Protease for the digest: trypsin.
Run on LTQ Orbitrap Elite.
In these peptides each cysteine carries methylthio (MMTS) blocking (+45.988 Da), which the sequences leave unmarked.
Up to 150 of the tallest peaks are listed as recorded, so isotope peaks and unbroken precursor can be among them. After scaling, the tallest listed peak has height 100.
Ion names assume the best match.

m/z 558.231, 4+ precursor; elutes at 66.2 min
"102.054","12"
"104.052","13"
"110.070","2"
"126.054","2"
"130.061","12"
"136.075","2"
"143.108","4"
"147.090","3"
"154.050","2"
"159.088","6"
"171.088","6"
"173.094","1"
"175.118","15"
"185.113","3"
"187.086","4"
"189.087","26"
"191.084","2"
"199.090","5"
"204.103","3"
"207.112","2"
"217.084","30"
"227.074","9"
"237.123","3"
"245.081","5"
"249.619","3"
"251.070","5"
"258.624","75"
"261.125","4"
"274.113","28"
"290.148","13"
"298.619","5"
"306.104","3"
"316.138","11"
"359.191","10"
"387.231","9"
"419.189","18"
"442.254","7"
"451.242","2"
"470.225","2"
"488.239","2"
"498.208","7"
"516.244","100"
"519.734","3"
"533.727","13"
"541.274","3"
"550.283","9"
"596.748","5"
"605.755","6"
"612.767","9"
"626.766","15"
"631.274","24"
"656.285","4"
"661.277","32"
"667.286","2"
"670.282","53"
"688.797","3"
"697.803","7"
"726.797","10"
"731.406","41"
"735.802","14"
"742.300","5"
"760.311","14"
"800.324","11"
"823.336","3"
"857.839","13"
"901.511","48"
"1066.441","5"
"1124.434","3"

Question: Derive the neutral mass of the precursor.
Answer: 2228.895 Da, found by subtracting 1.00728 from the m/z and multiplying the difference by 4.

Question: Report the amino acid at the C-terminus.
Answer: Arginine (R)

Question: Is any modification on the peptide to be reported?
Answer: No modifications to list.

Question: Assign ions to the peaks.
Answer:
175.118: y1 +R
290.148: y2 +D
419.189: y3 +E
516.244: y4 +P
258.624: y4²⁺
631.274: y5 +D
316.138: y5²⁺
760.311: y6 +E
498.208: b9²⁺
1066.441: b10 +A
533.727: b10²⁺
626.766: b11²⁺ +W
670.282: b12²⁺ +S
735.802: b13²⁺ +M
800.324: b14²⁺ +E
857.839: b15²⁺ +D
249.619: y4-H2O²⁺
742.300: y6-H2O
661.277: b12-H2O²⁺
726.797: b13-H2O²⁺
102.054: immonium E
104.052: immonium M
110.070: immonium H

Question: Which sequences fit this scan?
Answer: SKGEDPEDHAWSMEDPEDR - confident

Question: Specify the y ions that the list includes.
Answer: y1, y2, y3, y4, y5 and y6.

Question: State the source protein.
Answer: Secreted protein (HPBE_LOCUS10657, A0A183FRZ6), residues 44 to 62 (not unique: other genes encoding it, 2).

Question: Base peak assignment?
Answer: The ion y4 gives the peak at m/z 516.244; it corresponds to the last 4 residues (PEDR), charge 1+.

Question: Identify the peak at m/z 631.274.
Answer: You are looking at y5 at m/z 631.274, which corresponds to the last 5 residues (DPEDR), charge 1+.